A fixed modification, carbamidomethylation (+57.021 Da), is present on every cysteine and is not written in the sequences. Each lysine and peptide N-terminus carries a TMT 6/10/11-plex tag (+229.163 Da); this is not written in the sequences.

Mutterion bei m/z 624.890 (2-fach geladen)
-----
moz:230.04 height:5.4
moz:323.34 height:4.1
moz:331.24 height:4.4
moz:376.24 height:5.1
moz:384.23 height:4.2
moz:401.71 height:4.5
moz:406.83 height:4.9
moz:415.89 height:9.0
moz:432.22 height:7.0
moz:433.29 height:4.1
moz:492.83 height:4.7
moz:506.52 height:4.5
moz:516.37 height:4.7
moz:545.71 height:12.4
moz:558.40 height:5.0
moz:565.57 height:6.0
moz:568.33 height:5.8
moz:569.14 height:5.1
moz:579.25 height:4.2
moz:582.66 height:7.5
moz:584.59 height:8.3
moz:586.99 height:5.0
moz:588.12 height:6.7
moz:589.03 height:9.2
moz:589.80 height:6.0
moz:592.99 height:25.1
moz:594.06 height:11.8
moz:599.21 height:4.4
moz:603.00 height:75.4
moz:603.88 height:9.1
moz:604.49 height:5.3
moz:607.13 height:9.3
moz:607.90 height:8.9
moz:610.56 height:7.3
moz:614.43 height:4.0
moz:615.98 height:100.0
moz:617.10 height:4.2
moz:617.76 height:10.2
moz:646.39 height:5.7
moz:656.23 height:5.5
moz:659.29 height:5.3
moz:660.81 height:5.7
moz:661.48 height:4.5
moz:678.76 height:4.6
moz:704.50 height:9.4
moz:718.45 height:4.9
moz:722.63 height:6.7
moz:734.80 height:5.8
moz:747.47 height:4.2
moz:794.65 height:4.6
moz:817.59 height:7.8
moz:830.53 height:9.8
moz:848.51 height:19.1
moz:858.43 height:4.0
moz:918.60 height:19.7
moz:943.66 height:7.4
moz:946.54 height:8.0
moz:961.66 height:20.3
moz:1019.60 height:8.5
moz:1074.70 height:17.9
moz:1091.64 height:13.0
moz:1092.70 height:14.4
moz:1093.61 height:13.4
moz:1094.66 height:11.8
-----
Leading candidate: TTLTTTILR
Match confidence: 99%
Runners-up: none found
Modified residues: only the fixed ones | Calculated monoisotopic mass: 1247.7652 Da | Matched intensity: 36% | Cleavages seen: 8 of 8 | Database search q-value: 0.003 | Source protein: CD81 antigen (Cd81, P35762) | Location: 163-171 | Organism: Mus musculus | Neutral mass: 1247.765 Da
Assignments:
- 704.50: y6
- 817.59: y7
- 918.60: y8
- 331.24: b1
- 432.22: b2
- 646.39: b4
- 747.47: b5
- 848.51: b6
- 961.66: b7
- 1074.70: b8
- 384.23: y3-17
- 830.53: b6-18
- 943.66: b7-18
- 615.98: precursor-18^2+

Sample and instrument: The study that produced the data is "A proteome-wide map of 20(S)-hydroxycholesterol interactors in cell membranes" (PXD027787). The sample is from Mus musculus. Proteolysis: trypsin. Fragmentation: CID. Fragment masses are of low resolution, good to about 0.5 m/z.